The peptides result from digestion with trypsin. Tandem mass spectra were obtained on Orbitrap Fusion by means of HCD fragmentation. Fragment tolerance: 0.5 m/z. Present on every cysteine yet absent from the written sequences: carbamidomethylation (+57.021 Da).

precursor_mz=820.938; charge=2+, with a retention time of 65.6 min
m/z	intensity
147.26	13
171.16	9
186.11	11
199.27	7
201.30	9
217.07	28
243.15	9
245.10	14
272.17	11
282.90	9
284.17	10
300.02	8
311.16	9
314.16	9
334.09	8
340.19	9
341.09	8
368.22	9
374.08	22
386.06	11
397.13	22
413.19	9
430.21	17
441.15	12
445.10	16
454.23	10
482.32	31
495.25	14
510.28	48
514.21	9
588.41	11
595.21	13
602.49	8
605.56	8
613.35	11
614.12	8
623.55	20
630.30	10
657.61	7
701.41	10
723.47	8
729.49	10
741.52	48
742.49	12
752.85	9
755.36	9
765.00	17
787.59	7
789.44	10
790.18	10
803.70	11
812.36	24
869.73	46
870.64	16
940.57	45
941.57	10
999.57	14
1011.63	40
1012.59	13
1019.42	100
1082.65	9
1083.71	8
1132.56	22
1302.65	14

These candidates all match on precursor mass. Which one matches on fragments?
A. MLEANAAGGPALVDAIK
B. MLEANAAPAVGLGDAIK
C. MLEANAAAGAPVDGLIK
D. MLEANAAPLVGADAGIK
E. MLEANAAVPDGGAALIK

Selected: C, MLEANAAAGAPVDGLIK. Series b and y, matched ions: 11 for A, 11 for B, 14 for C, 10 for D and 11 for E.

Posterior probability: 0.99
Peak assignments: 741.52 y7+, 869.73 y9+, 940.57 y10+, 1011.63 y11+, 217.07 a2+, 374.08 b3+, 430.21 y4+, 445.10 b4+, 870.64 y9+ 13C, 245.10 b2+, 147.26 y1+, 1012.59 y11+ 13C, 742.49 y7+ 13C, 613.35 b6-NH3+, 941.57 y10+ 13C, 701.41 b7+, 630.30 b6+, 413.19 y4-NH3+, 755.36 b8-NH3+ or y16++, 243.15 y2-NH3+, 1082.65 y12+, 723.47 y7-H2O+, 602.49 a6+